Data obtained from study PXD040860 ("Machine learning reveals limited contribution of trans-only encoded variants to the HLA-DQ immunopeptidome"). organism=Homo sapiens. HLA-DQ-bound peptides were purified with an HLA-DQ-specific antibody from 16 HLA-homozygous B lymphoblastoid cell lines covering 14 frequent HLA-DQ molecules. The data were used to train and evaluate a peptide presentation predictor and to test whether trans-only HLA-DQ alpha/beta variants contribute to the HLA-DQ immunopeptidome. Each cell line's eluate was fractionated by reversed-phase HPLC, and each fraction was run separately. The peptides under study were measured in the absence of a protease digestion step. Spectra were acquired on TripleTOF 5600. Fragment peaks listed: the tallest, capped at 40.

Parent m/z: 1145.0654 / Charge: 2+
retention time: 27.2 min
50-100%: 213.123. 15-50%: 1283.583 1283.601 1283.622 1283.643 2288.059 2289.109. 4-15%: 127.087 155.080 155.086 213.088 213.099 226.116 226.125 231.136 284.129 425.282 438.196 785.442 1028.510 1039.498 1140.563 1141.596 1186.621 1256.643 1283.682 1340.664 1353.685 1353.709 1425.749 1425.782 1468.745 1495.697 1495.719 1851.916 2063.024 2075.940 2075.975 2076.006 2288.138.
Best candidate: GPAPDPSAQDELGRTLDGIGEPP
Confidence: strong
Chemical formula: C97H153N27O37; Calculated monoisotopic mass: 2288.0921 Da; Precursor error: +10.6 ppm; Backbone bonds with an ion: 6 of 22; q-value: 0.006; Measured neutral mass: 2288.116 Da; Order not fixed by the main ion series: G1-P2, P4-D5, P6-Q9, E11-E21
Explained peaks:
ion	m/z
a2+	127.09
b2+	155.08
y2+	213.12
b3+	226.12
b5+	438.20
y13+	1353.71
y14+	1468.75
y18+	1851.92
prec+	2289.11